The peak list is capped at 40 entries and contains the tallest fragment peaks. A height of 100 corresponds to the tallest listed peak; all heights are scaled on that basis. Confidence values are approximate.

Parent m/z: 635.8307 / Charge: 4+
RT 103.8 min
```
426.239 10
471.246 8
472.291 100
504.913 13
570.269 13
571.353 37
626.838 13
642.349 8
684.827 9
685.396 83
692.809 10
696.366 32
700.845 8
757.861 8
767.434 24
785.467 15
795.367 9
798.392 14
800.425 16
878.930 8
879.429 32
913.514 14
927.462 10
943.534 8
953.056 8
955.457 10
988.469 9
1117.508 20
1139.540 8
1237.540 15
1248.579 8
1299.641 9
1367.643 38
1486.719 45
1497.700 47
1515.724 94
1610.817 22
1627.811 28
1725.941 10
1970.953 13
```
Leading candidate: LHEW[+3.9949]TKPENLDFIEVNVSLPR
Estimated probability: 35%
Other contenders: none close
Peaks accounted for: 472.291 -> y4 | 571.353 -> y5 +V | 685.396 -> y6 +N | 913.514 -> y8 +EV | 570.269 -> b4 | 1139.540 -> b9 | 1367.643 -> b11 +LD | 757.861 -> b12++ +F | 1627.811 -> b13 +I | 878.930 -> b14++ +E | 767.434 -> y7-NH3 | 879.429 -> b7-NH3 | 1497.700 -> b12-NH3 | 1610.817 -> b13-NH3

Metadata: The sample analysed here came from Homo sapiens. Sample conditions: material: esophageal biopsy. The protease used was trypsin. Instrument of acquisition: timsTOF Pro 2.